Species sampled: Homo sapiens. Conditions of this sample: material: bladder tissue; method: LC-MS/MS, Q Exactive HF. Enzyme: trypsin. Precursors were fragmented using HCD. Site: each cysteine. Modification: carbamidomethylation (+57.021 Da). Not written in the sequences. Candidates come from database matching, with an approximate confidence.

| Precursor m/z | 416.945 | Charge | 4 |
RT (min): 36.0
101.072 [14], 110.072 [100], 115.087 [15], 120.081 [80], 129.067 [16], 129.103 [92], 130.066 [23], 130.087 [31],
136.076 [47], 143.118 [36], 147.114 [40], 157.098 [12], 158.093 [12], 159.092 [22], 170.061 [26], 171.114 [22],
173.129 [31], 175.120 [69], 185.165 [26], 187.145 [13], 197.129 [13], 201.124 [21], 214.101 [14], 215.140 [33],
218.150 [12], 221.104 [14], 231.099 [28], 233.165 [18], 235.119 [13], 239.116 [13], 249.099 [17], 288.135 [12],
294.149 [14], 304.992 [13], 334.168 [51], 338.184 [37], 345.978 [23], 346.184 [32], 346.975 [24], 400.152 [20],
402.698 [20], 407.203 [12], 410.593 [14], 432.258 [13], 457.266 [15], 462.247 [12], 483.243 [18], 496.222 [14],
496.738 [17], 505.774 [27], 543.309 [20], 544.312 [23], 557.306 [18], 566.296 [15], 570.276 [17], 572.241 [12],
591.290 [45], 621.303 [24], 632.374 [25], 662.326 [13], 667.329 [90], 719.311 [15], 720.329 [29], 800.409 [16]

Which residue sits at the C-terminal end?
Arginine, i.e. R.

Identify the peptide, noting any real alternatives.
M(+15.99)PEWLSTHPSHGNR [near certain]

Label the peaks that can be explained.
175.120 -> y1+, 346.184 -> y3+, 483.243 -> y4+, 570.276 -> y5+, 667.329 -> y6+, 334.168 -> y6++, 402.698 -> y7++, 496.738 -> y9++, 158.093 -> y1-NH3+, 496.222 -> b4-CH4SO+, 110.072 -> H immonium, 159.092 -> W immonium